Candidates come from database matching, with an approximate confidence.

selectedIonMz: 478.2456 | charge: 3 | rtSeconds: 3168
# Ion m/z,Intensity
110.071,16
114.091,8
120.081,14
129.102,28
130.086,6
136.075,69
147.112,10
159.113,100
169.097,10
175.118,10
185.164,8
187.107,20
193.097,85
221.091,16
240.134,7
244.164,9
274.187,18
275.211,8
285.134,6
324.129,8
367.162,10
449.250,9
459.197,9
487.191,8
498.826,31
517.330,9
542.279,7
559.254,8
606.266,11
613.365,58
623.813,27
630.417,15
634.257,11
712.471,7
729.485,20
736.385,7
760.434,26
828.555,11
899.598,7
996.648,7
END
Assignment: SVYGEHFPIEVR, 99%
Modifications: none; Elemental formula: C66H97N17O19; Mass error: +0.2 ppm; Intensity explained: 54%; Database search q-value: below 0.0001; Source protein: Signal transducer and activator of transcription (100121885, A0A7M7QWY5); Protein positions: 20-31; Organism: Nasonia vitripennis; Neutral mass: 1431.715 Da
Identified fragments: {"a2": 159.11, "imm Y": 136.08, "y5": 613.37, "y10^2": 623.81, "y6": 760.43, "b2": 187.11, "y2": 274.19, "imm H": 110.07, "imm F": 120.08, "y1": 175.12, "b2-18": 169.10, "y7^2": 449.25, "int YGEH": 487.19, "int GEH": 324.13, "y9^2": 542.28, "int HF": 285.13}
Probable second peptide in the scan: GYESPAVVILEKK, charge 3, m/z 478.27; its peaks: y1 147.11, b2 221.09, y4 517.33, y5 630.42, y6 729.49, y7 828.56, y9 996.65

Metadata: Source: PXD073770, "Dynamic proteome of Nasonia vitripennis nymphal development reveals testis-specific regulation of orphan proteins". The analysed material came from Nasonia vitripennis. Digested with trypsin. Spectrometer: Q Exactive HF.